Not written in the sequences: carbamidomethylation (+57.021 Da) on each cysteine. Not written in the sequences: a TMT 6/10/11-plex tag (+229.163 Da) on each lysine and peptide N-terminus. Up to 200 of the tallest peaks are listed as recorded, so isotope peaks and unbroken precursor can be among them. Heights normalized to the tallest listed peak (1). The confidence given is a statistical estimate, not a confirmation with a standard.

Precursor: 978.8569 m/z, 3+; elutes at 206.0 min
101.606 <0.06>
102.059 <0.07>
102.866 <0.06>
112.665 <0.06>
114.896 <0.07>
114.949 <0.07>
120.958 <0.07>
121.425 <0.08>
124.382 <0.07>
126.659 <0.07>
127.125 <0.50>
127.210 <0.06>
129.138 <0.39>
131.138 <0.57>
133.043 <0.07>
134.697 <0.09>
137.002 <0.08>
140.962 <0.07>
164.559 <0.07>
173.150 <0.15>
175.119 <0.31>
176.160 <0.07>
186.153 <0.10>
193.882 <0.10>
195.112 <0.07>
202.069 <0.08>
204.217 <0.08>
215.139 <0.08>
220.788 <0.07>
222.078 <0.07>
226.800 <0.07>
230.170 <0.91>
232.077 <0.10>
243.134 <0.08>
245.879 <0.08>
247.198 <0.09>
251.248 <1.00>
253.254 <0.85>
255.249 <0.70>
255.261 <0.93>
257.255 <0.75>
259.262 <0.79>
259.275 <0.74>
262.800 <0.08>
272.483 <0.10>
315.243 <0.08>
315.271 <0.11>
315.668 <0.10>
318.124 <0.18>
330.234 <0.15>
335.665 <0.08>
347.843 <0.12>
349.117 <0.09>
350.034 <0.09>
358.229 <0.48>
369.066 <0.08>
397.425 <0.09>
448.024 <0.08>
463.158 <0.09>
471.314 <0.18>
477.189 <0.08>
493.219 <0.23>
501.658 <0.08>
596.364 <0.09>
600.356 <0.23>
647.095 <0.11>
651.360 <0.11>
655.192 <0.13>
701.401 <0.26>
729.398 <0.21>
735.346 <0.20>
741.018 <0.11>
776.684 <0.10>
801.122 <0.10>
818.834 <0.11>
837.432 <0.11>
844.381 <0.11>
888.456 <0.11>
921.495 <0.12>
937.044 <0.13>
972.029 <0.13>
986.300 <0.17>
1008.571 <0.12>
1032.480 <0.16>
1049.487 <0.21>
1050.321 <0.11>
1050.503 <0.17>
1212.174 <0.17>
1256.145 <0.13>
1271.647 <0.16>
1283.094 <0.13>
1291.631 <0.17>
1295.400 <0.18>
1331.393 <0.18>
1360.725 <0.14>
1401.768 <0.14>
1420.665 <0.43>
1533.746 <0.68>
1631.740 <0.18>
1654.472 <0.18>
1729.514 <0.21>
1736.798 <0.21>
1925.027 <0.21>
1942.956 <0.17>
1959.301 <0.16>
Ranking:
#1 QIEELKSDIEEINSLLESACR | 0.99
Monoisotopic mass: 2933.5421 Da
Share of listed intensity explained: 31%
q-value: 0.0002
Neutral mass: 2933.549 Da
Residues whose order the peaks leave open: L5-D8, E11-L15, L16-E17, S18-C20
Ion assignments: 127.125: reporter, 129.138: reporter, 131.138: reporter, 133.043: C(cam) immonium, 175.119: y1, 230.170: intact tag, 318.124: y2-NH3, 330.234: a1, 358.229: b1, 471.314: b2, 493.219: y4, 600.356: b3, 701.401: b8++, 729.398: b4, 735.346: y6, 1032.480: y9-NH3, 1291.631: y11, 1420.665: y12, 1533.746: y13

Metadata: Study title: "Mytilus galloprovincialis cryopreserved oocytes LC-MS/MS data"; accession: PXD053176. The sample was prepared from Mytilus galloprovincialis. Digestion enzyme: trypsin. Measured on LTQ Orbitrap Elite.